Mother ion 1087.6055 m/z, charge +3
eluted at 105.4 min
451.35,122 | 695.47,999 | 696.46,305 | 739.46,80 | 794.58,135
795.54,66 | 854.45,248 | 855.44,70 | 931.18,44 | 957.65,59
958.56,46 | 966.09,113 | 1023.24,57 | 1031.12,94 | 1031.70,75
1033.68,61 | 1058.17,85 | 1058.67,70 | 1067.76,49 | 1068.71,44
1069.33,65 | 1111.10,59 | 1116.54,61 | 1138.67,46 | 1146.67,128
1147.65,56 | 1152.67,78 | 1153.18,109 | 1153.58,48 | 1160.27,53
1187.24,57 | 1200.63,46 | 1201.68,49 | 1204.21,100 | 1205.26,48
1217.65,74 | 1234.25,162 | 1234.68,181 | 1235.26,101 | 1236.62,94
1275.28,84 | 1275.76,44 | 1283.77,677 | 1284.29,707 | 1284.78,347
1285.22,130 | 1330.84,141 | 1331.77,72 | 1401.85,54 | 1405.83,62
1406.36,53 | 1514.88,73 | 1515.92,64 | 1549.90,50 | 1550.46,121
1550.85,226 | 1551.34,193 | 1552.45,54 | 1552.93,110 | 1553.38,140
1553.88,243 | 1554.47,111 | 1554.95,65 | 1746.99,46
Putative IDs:
1. (+304.21)-GTIYDYEAIALNK(+304.21)NEYVPFK(+304.21) | 99%
Modifications: a TMTpro tag on the N-terminus, a TMTpro tag on K13 and a TMTpro tag on K20
Chemical formula: C134[13C]21H237N27[15N]6O42
Precursor error: -0.1 ppm
Matched intensity: 51%
Neutral mass: 3259.795 Da
Residues whose order the peaks leave open: G1-Y4, Y6-E7, N12-K13, N14-E15, P18-F19
Fragment ions: 451.35 [y1], 695.47 [y3], 696.46 [y3 isotope], 739.46 [b4], 794.58 [y4], 795.54 [y4 isotope], 854.45 [b5], 855.44 [b5 isotope], 957.65 [y5], 966.09 [y11++], 1031.12 [b13++], 1058.17 [y13++], 1146.67 [b7], 1147.65 [b7 isotope], 1152.67 [b15++], 1200.63 [y7], 1204.21 [y15++], 1217.65 [b8], 1234.25 [b16++], 1283.77 [b17++], 1330.84 [b9], 1331.77 [b9 isotope], 1401.85 [b10], 1405.83 [b19++], 1514.88 [b11], 1515.92 [b11 isotope], 1746.99 [y9]

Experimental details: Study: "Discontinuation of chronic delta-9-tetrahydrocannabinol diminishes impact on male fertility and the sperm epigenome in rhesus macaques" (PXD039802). The sample under study is from Macaca mulatta. Proteins were proteolysed with trypsin. Source instrument: Orbitrap Fusion. Fragment tolerance: 0.5 m/z.